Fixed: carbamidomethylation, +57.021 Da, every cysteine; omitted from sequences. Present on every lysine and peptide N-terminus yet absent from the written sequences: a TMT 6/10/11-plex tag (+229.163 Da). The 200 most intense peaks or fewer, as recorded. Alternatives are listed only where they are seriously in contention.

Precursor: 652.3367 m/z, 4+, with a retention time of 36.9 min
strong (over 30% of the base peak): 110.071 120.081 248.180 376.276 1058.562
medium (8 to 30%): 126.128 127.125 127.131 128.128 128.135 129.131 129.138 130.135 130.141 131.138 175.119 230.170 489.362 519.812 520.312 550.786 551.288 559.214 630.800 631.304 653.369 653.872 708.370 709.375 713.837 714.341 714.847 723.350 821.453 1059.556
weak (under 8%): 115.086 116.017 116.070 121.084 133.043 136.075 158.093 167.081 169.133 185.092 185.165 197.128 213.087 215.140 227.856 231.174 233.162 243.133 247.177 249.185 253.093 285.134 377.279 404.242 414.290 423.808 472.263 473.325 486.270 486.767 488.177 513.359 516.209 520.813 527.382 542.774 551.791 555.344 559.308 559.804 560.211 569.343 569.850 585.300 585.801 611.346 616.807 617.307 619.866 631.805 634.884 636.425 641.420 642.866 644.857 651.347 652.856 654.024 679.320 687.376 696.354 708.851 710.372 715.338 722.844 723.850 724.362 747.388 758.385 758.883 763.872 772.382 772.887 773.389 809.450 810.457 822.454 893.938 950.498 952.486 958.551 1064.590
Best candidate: RHEFTAECPSVLELGFETVR (firm, 99%)
Molecular formula: C112[13C]4H181N30[15N]O35S
Monoisotopic mass: 2605.3162 Da
Matched intensity: 46%
Protein match: Beta-crystallin A4 (CRYBA4, P53673)
Protein positions: 26-45
Stretches of unproven order: R1-A6, G15-V19
Peak identities: immonium H 110.071; immonium F 120.081; immonium F+i 121.084; reporter 126.128; reporter 127.125; reporter 127.131; reporter 128.128; reporter 128.135; reporter 129.131; reporter 129.138; reporter 130.135; reporter 130.141; reporter 131.138; immonium C(cam) 133.043; y1-NH3 158.093; y1 175.119; intact tag 230.170; intact tag+i 231.174; b6²⁺ 486.270; b7²⁺ 550.786; b7²⁺+i 551.288; b7²⁺+2i 551.791; b8²⁺ 630.800; b8²⁺+i 631.304; b8²⁺+2i 631.805; b9²⁺ 679.320; y6 708.370; y6+i 709.375; y6+2i 710.372; b10-H2O²⁺ 713.837; b10-NH3²⁺ 714.341; b10-NH3²⁺+i 714.847; b10²⁺ 722.844; b11-NH3²⁺ 763.872; b11²⁺ 772.382; b11²⁺+i 772.887; b11²⁺+2i 773.389; y7 821.453; y7+i 822.454; y8 950.498

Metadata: Species: Homo sapiens. Sample details: material: vitreous humor. The proteins had been digested by trypsin. Fragmentation by HCD; spectra measured on Orbitrap Exploris 480.